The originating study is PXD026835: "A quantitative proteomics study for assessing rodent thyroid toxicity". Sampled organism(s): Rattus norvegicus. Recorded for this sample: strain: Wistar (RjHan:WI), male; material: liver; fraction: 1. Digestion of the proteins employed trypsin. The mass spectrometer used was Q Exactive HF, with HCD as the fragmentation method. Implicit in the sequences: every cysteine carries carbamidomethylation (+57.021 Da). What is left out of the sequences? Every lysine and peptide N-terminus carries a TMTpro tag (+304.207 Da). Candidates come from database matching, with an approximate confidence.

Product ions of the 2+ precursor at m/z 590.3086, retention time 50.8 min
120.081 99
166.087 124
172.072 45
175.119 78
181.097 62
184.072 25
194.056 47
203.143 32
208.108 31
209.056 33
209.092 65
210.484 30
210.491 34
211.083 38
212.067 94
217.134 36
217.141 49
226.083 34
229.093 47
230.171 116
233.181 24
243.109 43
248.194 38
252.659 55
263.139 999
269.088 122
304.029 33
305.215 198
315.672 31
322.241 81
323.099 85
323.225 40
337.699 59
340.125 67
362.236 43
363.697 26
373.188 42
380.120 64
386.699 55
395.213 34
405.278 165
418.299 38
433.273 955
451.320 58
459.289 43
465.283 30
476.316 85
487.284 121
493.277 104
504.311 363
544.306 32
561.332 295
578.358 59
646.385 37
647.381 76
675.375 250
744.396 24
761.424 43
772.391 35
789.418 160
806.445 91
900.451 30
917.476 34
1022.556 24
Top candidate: QAGNNQPF (secure, 99%)
Modified residues: only the fixed ones | Molecular formula: C45[13C]7H79N13[15N]2O16 | Theoretical neutral mass: 1178.6005 Da | Mass error: +1.8 ppm | Backbone bonds with an ion: 7 of 7 | Species: Rattus norvegicus | Neutral mass: 1178.603 Da
Fragment ions:
120.081 99 immonium F
166.087 124 y1
172.072 45 int(GN)
175.119 78 unknown
181.097 62 unknown
184.072 25 unknown
194.056 47 unknown
203.143 32 unknown
208.108 31 unknown
209.056 33 unknown
209.092 65 unknown
210.484 30 unknown
210.491 34 unknown
211.083 38 unknown
212.067 94 unknown
217.134 36 unknown
217.141 49 unknown
226.083 34 unknown
229.093 47 int(NN)
230.171 116 unknown
233.181 24 unknown
243.109 43 int(NQ)
248.194 38 unknown
252.659 55 unknown
263.139 999 y2
269.088 122 unknown
304.029 33 unknown
305.215 198 tag ion
315.672 31 unknown
322.241 81 unknown
323.099 85 unknown
323.225 40 unknown
337.699 59 unknown
340.125 67 unknown
362.236 43 unknown
363.697 26 unknown
373.188 42 y3-H2O
380.120 64 unknown
386.699 55 unknown
395.213 34 unknown
405.278 165 a1
418.299 38 unknown
433.273 955 b1
451.320 58 unknown
459.289 43 unknown
465.283 30 unknown
476.316 85 a2
487.284 121 b2-NH3
493.277 104 unknown
504.311 363 b2
544.306 32 b3-NH3
561.332 295 b3
578.358 59 unknown
646.385 37 unknown
647.381 76 a4
675.375 250 b4
744.396 24 unknown
761.424 43 a5
772.391 35 b5-NH3
789.418 160 b5
806.445 91 unknown
900.451 30 b6-NH3
917.476 34 b6
1022.556 24 unknown